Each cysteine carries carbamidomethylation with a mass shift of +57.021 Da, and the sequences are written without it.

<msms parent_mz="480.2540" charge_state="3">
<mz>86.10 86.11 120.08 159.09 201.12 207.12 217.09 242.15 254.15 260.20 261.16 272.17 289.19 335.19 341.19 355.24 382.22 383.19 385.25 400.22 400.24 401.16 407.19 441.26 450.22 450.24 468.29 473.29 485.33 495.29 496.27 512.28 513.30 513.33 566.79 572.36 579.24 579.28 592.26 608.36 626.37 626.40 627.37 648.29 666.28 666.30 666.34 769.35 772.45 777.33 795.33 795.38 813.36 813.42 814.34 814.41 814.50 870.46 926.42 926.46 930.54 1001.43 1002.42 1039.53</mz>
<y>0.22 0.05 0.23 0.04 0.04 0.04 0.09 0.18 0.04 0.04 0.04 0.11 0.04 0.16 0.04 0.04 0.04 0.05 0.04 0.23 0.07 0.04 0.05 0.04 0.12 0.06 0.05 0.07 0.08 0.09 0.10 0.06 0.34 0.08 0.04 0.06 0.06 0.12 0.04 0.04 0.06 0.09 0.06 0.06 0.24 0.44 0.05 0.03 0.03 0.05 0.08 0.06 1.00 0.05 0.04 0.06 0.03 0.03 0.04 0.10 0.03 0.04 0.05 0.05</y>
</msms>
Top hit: SALQILFSEDSTK (confidence 99%)
Mods: none
Elemental formula: C63H103N15O23
Monoisotopic mass: 1437.7351 Da
Mass error: +3.5 ppm
Bond coverage: 6 of 12
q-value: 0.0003
From protein: U3 small nucleolar RNA-associated protein 4 homolog (UTP4, Q969X6)
Species: Homo sapiens
Neutral mass: 1437.740 Da
Order not fixed by the main ion series: S1-Q4, S8-E9, S11-K13
Fragment ions:
86.10 imm(L/I)
120.08 imm(F)
254.15 b3-H2O+
335.19 y3+
382.22 b4-H2O+
383.19 b4-NH3+
400.22 b4+
450.22 y4+
495.29 b5-H2O+
513.30 b5+
648.29 y6-H2O+
666.30 y6+
813.36 y7+
926.46 y8+
1039.53 y9+

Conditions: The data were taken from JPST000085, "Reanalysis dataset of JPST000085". The sample was taken from Homo sapiens. Conditions of this sample: strain: 585A1 induced pluripotent stem cell line; material: cells. Proteins were cut into peptides with trypsin. Instrument = TripleTOF 5600.